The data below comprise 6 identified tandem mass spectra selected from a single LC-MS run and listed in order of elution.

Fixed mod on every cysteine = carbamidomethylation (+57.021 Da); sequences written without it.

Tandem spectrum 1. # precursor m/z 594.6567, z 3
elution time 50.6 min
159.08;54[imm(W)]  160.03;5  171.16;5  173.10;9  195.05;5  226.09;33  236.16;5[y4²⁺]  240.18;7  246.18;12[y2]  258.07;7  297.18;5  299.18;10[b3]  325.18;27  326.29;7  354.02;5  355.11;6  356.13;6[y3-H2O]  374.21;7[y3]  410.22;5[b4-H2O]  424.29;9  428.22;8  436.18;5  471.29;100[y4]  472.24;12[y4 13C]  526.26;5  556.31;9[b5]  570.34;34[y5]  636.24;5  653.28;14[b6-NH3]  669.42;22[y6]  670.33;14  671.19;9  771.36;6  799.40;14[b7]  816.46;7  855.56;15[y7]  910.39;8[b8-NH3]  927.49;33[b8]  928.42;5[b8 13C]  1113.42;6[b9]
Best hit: KGIEQNEQWVVPQVK
Certainty: firm, 99%

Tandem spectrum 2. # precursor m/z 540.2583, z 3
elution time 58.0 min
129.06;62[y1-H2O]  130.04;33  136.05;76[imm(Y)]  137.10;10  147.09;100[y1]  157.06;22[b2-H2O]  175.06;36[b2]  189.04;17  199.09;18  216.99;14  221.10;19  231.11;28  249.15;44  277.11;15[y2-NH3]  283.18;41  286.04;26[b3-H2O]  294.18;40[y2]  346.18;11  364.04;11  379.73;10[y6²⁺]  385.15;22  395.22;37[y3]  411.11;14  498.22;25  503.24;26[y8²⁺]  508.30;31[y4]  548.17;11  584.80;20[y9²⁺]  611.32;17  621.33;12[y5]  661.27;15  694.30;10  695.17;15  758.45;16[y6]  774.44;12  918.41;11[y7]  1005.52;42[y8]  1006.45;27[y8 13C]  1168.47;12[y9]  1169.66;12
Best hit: SSEFYSCHLITFK
Certainty: firm, 99%

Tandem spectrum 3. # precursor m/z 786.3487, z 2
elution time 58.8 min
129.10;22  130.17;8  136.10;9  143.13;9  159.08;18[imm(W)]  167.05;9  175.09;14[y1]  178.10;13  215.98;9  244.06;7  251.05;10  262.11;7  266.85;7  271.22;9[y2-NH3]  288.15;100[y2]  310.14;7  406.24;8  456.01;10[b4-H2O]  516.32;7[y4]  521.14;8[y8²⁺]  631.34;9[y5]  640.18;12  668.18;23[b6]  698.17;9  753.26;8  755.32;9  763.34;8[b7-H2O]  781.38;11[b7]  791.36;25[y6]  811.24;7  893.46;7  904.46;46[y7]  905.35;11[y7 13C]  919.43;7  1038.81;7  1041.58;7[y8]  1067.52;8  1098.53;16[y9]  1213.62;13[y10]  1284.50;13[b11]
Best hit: DGWDGHLCDLDIR
Certainty: firm, 99%

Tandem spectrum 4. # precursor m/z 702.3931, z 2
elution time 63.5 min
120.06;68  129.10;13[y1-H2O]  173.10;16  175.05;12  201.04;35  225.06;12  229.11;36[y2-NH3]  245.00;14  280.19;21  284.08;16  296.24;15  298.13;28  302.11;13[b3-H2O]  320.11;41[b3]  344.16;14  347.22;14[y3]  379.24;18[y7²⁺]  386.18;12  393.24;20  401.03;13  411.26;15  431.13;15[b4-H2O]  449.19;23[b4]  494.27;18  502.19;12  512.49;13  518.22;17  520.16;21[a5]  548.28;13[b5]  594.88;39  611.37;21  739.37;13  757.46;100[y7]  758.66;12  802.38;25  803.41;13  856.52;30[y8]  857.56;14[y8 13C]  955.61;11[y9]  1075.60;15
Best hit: FGDEVVPVTITVK
Certainty: good, 90%

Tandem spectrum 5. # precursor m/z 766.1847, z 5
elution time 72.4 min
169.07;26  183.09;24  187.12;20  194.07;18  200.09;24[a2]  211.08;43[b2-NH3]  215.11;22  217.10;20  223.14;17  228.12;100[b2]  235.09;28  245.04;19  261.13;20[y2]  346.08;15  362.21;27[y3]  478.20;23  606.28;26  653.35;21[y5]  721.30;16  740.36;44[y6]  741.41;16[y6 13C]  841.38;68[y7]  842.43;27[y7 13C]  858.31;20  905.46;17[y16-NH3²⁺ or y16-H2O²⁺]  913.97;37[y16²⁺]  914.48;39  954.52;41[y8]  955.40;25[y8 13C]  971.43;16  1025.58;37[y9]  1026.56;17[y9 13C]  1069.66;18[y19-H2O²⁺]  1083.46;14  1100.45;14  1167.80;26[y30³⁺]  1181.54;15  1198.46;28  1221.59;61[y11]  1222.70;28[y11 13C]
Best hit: VQVDEDDFVHIQVFESLPHENKPVALTSYQTNK
Certainty: good, 90%

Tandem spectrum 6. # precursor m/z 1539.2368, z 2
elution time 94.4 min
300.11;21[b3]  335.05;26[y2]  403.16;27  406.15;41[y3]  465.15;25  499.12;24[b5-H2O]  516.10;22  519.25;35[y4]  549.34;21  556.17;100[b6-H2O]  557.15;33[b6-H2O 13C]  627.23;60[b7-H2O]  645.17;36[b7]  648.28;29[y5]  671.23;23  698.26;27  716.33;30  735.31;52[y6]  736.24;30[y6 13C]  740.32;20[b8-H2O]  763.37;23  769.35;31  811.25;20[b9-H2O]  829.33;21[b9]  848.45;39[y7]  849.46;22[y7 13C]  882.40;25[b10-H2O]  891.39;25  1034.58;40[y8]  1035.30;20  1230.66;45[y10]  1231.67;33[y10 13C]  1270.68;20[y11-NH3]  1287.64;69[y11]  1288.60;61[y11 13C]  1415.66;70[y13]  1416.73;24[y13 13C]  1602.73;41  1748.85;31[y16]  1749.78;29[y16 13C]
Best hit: ELGCGGALAAPGGAFFGEGAGPVWLSELACR
Certainty: good, 90%

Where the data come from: Proteins were cut into peptides with trypsin. The experiment used HCD for fragmentation. The fragment scans are low resolution (about ±0.5 m/z).